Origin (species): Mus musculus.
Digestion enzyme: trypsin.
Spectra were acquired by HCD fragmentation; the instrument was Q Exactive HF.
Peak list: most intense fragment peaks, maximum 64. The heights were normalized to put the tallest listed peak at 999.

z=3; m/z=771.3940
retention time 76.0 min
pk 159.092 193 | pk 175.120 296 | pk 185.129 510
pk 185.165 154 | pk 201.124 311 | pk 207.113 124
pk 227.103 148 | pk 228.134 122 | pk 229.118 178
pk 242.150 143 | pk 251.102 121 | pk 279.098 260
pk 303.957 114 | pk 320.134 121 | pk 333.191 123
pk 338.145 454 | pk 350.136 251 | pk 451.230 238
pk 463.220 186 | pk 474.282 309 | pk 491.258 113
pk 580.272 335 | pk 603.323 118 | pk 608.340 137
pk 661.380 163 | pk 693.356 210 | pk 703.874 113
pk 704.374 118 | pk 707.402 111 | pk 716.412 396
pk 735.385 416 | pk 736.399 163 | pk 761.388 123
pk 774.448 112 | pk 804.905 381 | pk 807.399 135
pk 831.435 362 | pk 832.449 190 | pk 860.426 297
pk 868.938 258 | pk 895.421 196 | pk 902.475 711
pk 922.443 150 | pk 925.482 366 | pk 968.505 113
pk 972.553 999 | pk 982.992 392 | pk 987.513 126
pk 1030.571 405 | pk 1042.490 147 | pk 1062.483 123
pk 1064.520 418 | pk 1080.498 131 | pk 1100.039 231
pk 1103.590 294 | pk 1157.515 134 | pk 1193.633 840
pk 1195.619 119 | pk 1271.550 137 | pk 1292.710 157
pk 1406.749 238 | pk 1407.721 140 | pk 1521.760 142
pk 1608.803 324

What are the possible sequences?
IAYDLQSDNVYKADLEWLR
ID confidence: 99%
Next best: none

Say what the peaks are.
y9 = 1193.633, y7 = 902.475, b2 = 185.129, y17++ = 1064.520, y8 = 1030.571, y5 = 716.412, y16++ = 982.992, y13++ = 804.905, y15++ = 925.482, y6 = 831.435, y13 = 1608.803, int(DL-CO) = 201.124, y3 = 474.282, y14-NH3++ = 860.426, y1 = 175.120, int(YD) = 279.098, y14++ = 868.938, int(AYD) = 350.136, y11 = 1406.749, y18++ = 1100.039, imm W = 159.092, b4 = 463.220, int(DL) = 229.118, y10 = 1292.710, int(LQ) = 242.150, y12 = 1521.760, y12++ = 761.388, int(YD-CO) = 251.102, y11++ iso1 = 704.374, y4 = 603.323, y11++ = 703.874

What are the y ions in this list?
y1, y3, y4, y5, y6, y7, y8, y9, y10, y11, y12, y13, y14, y15, y16, y17 and y18.